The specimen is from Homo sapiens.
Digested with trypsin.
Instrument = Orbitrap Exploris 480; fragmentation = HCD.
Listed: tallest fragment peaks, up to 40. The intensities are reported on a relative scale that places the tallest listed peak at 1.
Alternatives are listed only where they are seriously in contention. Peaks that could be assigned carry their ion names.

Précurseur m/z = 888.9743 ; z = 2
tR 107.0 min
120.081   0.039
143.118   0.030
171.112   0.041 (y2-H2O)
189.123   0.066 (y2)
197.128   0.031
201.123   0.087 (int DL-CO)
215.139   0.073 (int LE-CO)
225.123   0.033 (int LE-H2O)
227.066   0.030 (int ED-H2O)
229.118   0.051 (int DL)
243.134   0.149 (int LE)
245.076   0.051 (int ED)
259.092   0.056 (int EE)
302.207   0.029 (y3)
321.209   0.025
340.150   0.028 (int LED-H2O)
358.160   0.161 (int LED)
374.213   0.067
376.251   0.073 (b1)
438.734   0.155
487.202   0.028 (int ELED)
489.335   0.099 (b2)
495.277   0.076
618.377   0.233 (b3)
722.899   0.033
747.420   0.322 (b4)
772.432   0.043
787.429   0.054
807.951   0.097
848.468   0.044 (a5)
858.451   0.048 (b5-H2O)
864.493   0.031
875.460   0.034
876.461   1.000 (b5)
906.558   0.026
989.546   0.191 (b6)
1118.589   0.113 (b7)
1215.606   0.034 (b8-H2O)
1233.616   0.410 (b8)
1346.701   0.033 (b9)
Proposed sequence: (+304.21)-ALEEELEDLELGL
Match probability: 0.99
Mods: a TMTpro tag on the N-terminus
Formula: C72[13C]7H130N14[15N]2O29
Calculated mass: 1775.9365 Da
Error: -1.4 ppm
Share of listed intensity explained: 82%
From protein: Partner of Y14 and mago (PYM1, Q9BRP8)
Residues: 192-204
Order not fixed by the main ion series: G12-L13